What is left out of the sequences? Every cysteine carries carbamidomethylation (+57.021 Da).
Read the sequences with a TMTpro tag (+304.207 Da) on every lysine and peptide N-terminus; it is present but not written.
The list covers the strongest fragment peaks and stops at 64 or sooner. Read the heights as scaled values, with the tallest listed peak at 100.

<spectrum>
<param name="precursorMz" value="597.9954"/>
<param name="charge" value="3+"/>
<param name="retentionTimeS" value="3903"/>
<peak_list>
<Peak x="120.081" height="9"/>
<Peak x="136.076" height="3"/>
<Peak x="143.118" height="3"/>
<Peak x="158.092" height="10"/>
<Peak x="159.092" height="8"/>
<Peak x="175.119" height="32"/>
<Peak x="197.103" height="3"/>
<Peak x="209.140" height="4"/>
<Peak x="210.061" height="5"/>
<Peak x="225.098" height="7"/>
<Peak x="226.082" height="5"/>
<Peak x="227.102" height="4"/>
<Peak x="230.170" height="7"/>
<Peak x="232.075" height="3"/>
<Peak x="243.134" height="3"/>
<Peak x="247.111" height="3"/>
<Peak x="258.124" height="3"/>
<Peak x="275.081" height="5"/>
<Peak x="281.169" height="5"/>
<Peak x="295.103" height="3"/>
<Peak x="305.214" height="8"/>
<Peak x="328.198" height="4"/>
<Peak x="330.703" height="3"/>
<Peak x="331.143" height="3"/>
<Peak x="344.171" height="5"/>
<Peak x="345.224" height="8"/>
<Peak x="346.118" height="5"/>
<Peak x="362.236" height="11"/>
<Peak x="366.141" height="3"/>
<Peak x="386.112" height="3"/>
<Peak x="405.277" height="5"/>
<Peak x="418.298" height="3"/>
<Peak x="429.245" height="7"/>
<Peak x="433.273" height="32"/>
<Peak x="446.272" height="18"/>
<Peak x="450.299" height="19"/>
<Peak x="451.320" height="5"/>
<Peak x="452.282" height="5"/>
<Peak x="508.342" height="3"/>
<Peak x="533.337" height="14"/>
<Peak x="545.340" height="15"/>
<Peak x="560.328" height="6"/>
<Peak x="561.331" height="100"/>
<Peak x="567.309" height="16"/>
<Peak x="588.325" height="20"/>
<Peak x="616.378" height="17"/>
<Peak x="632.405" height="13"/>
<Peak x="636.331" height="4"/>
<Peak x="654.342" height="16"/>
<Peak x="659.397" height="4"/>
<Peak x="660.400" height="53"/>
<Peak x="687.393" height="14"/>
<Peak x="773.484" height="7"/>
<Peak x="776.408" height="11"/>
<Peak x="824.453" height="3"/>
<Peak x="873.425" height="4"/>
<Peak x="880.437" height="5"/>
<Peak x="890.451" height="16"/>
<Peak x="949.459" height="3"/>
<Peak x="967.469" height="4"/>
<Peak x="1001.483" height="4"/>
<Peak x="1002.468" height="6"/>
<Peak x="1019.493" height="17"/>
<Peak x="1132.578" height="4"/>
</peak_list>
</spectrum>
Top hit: GAQVIENCAVTGIR
Posterior probability: 99%
Chemical formula: C69[13C]7H131N21[15N]2O24S | Monoisotopic mass: 1790.9634 Da | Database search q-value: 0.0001 | Residues whose order the peaks leave open: G12-I13
Labelled peaks: 175.12 -> y1 | 345.22 -> y3 | 446.27 -> y4 | 545.34 -> y5 | 616.38 -> y6 | 776.41 -> y7 | 890.45 -> y8 | 1019.49 -> y9 | 1132.58 -> y10 | 362.24 -> b1 | 433.27 -> b2 | 561.33 -> b3 | 660.40 -> b4 | 773.48 -> b5 | 158.09 -> y1-NH3 | 328.20 -> y3-NH3 | 429.25 -> y4-NH3 | 873.43 -> y8-NH3 | 1001.48 -> y9-H2O | 1002.47 -> y9-NH3 | 405.28 -> a2 | 533.34 -> a3 | 632.41 -> a4 | 232.08 -> internal CA | 243.13 -> internal IE | 275.08 -> internal NC | 331.14 -> internal CAV | 346.12 -> internal NCA | 305.21 -> cleaved tag
Probably mixed in: FDSPESHVGVAWR, charge 3, m/z 597.64; its peaks: 567.31 -> b2 | 588.33 -> y5 | 654.34 -> b3 | 687.39 -> y6 | 824.45 -> y7 | 880.44 -> b5 | 967.47 -> b6

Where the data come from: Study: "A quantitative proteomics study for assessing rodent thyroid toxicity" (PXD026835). Sample source (organism): Rattus norvegicus. Experimental condition: strain: Wistar (RjHan:WI), male; material: liver; fraction: 2. Peptides were produced with trypsin as the protease. Setup: Q Exactive HF, HCD.